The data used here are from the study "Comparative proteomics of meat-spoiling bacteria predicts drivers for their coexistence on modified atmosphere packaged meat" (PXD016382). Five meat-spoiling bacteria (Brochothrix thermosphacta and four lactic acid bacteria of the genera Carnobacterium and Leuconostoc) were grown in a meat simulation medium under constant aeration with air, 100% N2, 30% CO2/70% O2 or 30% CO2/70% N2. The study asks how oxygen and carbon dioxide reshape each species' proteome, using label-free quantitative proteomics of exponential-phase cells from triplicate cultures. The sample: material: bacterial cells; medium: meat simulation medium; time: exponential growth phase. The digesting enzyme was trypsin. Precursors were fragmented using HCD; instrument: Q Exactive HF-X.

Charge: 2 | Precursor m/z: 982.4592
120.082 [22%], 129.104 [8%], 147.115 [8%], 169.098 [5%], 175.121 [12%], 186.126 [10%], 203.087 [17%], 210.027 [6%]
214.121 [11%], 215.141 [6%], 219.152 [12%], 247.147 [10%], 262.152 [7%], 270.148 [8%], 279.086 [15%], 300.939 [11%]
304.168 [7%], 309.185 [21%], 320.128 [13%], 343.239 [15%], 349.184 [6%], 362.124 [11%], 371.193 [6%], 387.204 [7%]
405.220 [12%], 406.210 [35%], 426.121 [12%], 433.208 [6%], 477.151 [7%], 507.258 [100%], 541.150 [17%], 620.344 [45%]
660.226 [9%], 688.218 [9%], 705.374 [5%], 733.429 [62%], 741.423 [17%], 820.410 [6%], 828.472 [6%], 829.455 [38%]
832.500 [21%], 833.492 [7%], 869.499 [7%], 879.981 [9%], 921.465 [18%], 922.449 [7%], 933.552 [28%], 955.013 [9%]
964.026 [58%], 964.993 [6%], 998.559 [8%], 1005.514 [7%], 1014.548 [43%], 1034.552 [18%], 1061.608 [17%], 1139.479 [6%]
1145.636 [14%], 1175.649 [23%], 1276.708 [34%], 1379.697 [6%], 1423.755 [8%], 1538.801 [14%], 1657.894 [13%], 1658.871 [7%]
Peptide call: M(+15.99)MM(+15.99)DFTNQTVLITGSSR [fair, 65%]; alternatively MM(+15.99)M(+15.99)DFTNQTVLITGSSR [speculative, 35%]
Protein: 3-oxoacyl-[acyl-carrier protein] reductase (C122C_0885, A0ABM9V3Q7)
Neutral mass: 1962.904 Da
What each peak is (first sequence): 120.082 = Imm-F | 175.121 = y_1 | 215.141 = internal-IT | 262.152 = y_2 | 279.086 = b_2 | 349.184 = y_3 | 362.124 = b_3-CH4SO | 406.210 = y_4 | 426.121 = b_3 | 477.151 = b_4-CH4SO | 507.258 = y_5 | 541.150 = b_4 | 620.344 = y_6 | 660.226 = a_5 | 688.218 = b_5 | 733.429 = y_7 | 832.500 = y_8 | 933.552 = y_9 | 1061.608 = y_10 | 1175.649 = y_11 | 1276.708 = y_12 | 1423.755 = y_13 | 1538.801 = y_14